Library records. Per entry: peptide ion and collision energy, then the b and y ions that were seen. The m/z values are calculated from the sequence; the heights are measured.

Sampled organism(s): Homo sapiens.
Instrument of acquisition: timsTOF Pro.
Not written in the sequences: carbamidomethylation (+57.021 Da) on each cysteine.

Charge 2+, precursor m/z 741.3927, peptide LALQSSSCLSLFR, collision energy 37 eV
426.271/50 b(4);
513.303/50 b(5);
522.303/55 y(4);
635.388/27 y(5);
795.418/26 y(6);
882.450/81 y(7);
969.482/54 y(8);
1056.514/100 y(9);
1160.598/5 b(11);
1184.573/94 y(10);
1297.657/21 y(11)

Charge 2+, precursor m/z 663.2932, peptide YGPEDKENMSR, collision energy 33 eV
262.151/77 y(2);
507.234/83 y(4);
636.277/100 y(5);
879.399/72 y(7);
1008.441/46 y(8);
1105.494/45 y(9);
1162.516/59 y(10)

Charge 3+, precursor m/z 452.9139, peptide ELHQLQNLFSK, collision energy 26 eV
234.145/55 y(2);
380.193/52 b(3);
381.213/42 y(3);
489.274/59 y(8)++;
494.297/73 y(4);
508.251/54 b(4);
608.340/59 y(5);
621.336/100 b(5);
749.394/22 b(6)

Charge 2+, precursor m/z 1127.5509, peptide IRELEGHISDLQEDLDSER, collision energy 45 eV
399.235/50 b(3);
619.305/50 y(5);
641.362/100 b(5);
734.332/63 y(6);
991.433/13 y(8);
1104.517/61 y(9);
1150.585/29 b(10);
1263.669/32 b(11);
1613.740/7 y(14)

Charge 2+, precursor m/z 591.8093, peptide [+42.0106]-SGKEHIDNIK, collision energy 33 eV
315.166/42 b(3);
374.240/100 y(3);
444.209/56 b(4);
489.267/49 y(4);
581.268/63 b(5);
602.351/86 y(5);
694.352/68 b(6);
739.410/69 y(6);
809.379/47 b(7);
868.452/49 y(7);
923.422/49 b(8);
1036.506/35 b(9);
1053.569/52 y(9)

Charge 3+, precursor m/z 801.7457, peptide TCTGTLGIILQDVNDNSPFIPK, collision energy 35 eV
244.166/60 y(2);
459.240/100 y(8)++;
504.318/11 y(4);
601.371/54 y(5);
634.286/64 b(6);
691.308/39 b(7);
804.392/18 b(8);
917.473/29 y(8);
917.476/57 b(9);
1031.516/43 y(9);
1130.584/48 y(10);
1245.611/11 y(11)

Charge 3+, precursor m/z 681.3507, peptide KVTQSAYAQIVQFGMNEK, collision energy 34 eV
390.198/50 y(3);
425.227/100 b(8)++;
521.239/92 y(4);
544.309/69 b(5);
578.260/78 y(5);
615.346/53 b(6);
725.329/83 y(6);
778.409/49 b(7);
849.446/46 b(8);
853.387/43 y(7);
952.456/6 y(8);
977.505/48 b(9);
1065.540/77 y(9);
1090.589/15 b(10);
1189.658/59 b(11);
1193.598/40 y(10)

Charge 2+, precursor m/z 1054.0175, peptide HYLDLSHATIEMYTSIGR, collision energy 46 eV
529.241/70 b(4);
533.304/85 y(5);
642.325/69 b(5);
827.408/97 y(7);
866.416/20 b(7);
956.451/69 y(8);
1241.620/100 y(11);
1411.667/88 b(12);
1465.710/10 y(13)

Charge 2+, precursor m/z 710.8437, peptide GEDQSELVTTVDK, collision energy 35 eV
361.208/35 y(3);
430.157/51 b(4);
462.256/77 y(4);
517.189/77 b(5);
563.304/56 y(5);
646.231/47 b(6);
662.372/57 y(6);
759.316/70 b(7);
775.456/92 y(7);
858.384/57 b(8);
904.499/31 y(8);
991.531/100 y(9);
1119.589/45 y(10);
1234.616/63 y(11)